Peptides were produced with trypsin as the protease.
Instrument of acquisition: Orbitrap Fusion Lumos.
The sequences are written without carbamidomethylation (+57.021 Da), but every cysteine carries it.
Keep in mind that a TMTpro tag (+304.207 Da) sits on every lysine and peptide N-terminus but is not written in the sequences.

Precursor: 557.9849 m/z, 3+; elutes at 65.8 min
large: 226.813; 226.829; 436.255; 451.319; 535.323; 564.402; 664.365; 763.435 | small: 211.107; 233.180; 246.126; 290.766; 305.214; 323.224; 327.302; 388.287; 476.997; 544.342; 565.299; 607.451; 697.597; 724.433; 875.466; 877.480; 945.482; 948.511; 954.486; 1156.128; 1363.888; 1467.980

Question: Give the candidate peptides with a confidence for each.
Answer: MVEVNACLK
Estimated probability: 99%

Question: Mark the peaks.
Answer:
b3+ 664.365
y1+ 451.319
y2+ 564.402
b4+ 763.435
b2+ 535.323
b1+ 436.255
y3+ 724.433
whole tag 305.214
b5+ 877.480
b6+ 948.511

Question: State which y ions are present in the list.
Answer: y1, y2 and y3.

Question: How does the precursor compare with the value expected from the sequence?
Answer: The computed m/z is 557.9854; the error is therefore -1.0 ppm.